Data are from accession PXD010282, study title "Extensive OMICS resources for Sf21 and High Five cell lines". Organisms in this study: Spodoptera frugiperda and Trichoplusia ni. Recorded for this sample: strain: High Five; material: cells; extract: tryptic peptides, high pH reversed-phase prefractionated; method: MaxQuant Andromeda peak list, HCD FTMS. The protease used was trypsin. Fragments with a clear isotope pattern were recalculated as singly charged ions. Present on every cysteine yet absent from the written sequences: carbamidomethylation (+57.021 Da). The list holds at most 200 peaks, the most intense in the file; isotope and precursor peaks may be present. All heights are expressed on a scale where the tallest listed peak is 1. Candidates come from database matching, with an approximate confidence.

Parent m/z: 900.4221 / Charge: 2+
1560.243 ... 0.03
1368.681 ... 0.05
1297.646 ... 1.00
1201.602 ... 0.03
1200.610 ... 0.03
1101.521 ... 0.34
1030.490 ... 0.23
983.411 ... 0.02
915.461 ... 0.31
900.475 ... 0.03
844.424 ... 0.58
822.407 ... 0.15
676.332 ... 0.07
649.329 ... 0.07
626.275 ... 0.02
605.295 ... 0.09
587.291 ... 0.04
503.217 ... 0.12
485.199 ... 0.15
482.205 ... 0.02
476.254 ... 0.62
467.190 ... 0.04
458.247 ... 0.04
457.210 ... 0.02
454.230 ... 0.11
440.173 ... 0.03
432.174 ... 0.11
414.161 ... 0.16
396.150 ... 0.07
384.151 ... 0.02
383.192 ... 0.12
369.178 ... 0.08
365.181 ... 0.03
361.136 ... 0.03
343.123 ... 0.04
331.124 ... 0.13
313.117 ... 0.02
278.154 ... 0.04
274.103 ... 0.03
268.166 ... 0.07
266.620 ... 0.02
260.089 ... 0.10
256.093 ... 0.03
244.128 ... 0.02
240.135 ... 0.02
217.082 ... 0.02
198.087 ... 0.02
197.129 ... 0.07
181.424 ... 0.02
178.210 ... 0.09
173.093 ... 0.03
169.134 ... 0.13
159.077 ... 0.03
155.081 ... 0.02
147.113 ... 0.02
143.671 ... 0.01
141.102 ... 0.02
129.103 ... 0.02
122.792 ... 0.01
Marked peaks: 147.113 = y1, 278.154 = y2, 476.254 = y4, 605.295 = y5, 676.332 = y6, 844.424 = y8, 915.461 = y9, 1030.490 = y10, 1101.521 = y11, 1297.646 = y13, 649.329 = y13(2+), 1368.681 = y14, 159.077 = b2, 331.124 = b4, 432.174 = b5, 503.217 = b6, 129.103 = y1-H2O, 458.247 = y4-H2O, 587.291 = y5-H2O, 198.087 = b3-H2O, 313.117 = b4-H2O, 414.161 = b5-H2O, 485.199 = b6-H2O, 155.081 = TA-H2O internal, 169.134 = PV-CO internal, 173.093 = TA internal, 197.129 = PV internal, 217.082 = DT internal, 240.135 = APA internal, 256.093 = GDT-H2O internal, 260.089 = SGD internal, 268.166 = APV internal, 274.103 = GDT internal, 361.136 = SGDT internal, 369.178 = PAAE internal, 383.192 = PVAD internal, 454.230 = PVADA internal
Peptide matches:
1. ASGDTAPVADAPAAEPTMK 0.90
Elemental formula: C75H122N20O29S
Calculated mass: 1798.8407 Da
Precursor mass error: -6.2 ppm
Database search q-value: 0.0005
Neutral mass: 1798.830 Da
Cleavage: one end was not made by the enzyme